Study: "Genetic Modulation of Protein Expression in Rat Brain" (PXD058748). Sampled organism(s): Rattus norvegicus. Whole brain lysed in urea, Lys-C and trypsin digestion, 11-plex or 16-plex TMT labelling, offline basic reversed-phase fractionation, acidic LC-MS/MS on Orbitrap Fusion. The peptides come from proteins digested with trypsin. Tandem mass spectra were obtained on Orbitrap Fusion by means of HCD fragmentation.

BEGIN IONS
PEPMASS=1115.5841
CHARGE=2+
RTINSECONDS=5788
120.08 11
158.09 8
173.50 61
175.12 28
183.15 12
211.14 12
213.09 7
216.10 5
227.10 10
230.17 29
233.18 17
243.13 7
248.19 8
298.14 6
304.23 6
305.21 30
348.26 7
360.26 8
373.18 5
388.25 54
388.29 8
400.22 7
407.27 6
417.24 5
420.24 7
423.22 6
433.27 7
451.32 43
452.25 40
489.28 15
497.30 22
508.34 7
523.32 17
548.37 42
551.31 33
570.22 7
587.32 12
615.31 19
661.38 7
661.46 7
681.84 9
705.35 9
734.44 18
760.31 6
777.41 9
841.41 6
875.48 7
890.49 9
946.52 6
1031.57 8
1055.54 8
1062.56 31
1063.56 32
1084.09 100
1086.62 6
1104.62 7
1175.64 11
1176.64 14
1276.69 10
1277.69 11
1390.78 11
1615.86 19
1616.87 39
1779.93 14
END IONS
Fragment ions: 175.12 y1 | 489.28 y4 | 705.35 y6 | 1062.56 y9 | 1175.64 y10 | 1276.69 y11 | 1615.86 y14 | 452.25 b1 | 615.31 b2 | 841.41 b4 | 1055.54 b6 | 158.09 y1-NH3 | 373.18 y3-NH3 | 551.31 b2-CH4SO | 777.41 b4-CH4SO | 890.49 b5-CH4SO | 1104.62 b7-CH4SO | 587.32 a2 | 120.08 imm(F) | 305.21 intact tag | 1063.56 y9 isotope | 1176.64 y10 isotope | 1277.69 y11 isotope
Peptide call: (+304.21)-M(+15.99)YPELTLPLFSEVSQR (confidence 0.90)
Chemical formula: C95[13C]7H161N21[15N]2O30S; Theoretical neutral mass: 2229.1676 Da; Precursor error: -6.3 ppm; Matched intensity: 36%; Cleavages seen: 9 of 15; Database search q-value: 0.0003; Measured neutral mass: 2229.154 Da; Order not shown by the fragments: P3-E4, P8-F10, S11-E12, V13-Q15